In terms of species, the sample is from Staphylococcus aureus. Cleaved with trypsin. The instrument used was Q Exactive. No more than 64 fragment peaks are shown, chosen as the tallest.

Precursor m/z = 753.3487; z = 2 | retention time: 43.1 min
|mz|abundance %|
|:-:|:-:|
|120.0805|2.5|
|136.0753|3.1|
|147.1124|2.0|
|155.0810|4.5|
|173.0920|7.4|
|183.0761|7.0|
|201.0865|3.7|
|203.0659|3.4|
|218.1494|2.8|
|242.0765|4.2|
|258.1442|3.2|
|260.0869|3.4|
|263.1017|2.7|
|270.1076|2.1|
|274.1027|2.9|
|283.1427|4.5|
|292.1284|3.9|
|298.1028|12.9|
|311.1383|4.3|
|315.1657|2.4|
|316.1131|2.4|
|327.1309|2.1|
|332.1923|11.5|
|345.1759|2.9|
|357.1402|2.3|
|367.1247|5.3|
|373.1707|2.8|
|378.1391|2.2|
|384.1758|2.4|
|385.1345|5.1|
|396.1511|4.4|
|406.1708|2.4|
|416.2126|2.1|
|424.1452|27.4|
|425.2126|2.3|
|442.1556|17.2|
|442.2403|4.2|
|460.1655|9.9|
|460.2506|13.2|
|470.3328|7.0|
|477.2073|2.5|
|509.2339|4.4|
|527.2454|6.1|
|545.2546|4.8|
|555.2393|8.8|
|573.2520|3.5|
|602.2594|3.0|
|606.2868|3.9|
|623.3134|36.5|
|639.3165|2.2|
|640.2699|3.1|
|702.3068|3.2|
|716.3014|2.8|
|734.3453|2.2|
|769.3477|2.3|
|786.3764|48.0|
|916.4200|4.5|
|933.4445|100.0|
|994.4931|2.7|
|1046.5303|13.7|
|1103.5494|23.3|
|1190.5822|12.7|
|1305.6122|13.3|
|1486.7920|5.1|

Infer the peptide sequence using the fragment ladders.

The precursor at m/z 753.3487, charge 2+, has a neutral mass of 1504.683 Da.

The y ions, taken from the C-terminus, build up from water plus a proton (19.018):
y1 147.1124: +128.0946 = K
y2 218.1494: +71.0370 = A
y3 332.1923: +114.0429 = N
y4 460.2506: +128.0583 = Q
y5 623.3134: +163.0628 = Y
y6 786.3764: +163.0630 = Y
y7 933.4445: +147.0681 = F
y8 1046.5303: +113.0858 = L/I
y9 1103.5494: +57.0191 = G
y10 1190.5822: +87.0328 = S
y11 1305.6122: +115.0300 = D
Mass difference, last y ion to MH+: 200.08 = a gap that may be A + E, or C + P (this step gives no order)

b ions, from the N-terminus, starting at a proton (1.007):
b2 201.0865: +200.0792 = a gap that may be A + E, or C + P (this step gives no order)
b3 316.1131: +115.0266 = D
b5 460.1655: +144.0524 = a gap that may be G + S (this step gives no order)
b6 573.2520: +113.0865 = L/I

From these steps alone: <gap 200.0792>DSGLFYYQNAK. L = Leu or Ile.

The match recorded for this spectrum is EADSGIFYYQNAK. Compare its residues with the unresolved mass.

- EA: calculated 200.080, observed 200.0792
Peptide mass: 1504.683 Da (calculated).

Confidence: 0.99
Peak assignments:
ion	m/z
Imm-F	120.0805
Imm-Y	136.0753
y(1)	147.1124
a(2)	173.0920
b(2)-H2O	183.0761
b(2)	201.0865
int. DS	203.0659
y(2)	218.1494
int. DSG-H2O	242.0765
int. SGI	258.1442
int. DSG	260.0869
int. ADS	274.1027
int. FY-CO	283.1427
int. YQ	292.1284
b(3)-H2O	298.1028
int. FY	311.1383
y(3)-NH3	315.1657
b(3)	316.1131
int. YY	327.1309
y(3)	332.1923
int. DSGI	373.1707
b(4)-H2O	385.1345
int. YQN	406.1708
b(5)-H2O	442.1556
y(4)-H2O	442.2403
b(5)	460.1655
y(4)	460.2506
int. YQNA	477.2073
a(6)	545.2546
b(6)-H2O	555.2393
b(6)	573.2520
int. FYYQ	602.2594
y(5)-NH3	606.2868
y(5)	623.3134
b(7)-H2O	702.3068
y(6)-NH3	769.3477
y(6)	786.3764
y(7)-NH3	916.4200
y(7)	933.4445
y(8)	1046.5303
y(9)	1103.5494
y(10)	1190.5822
y(11)	1305.6122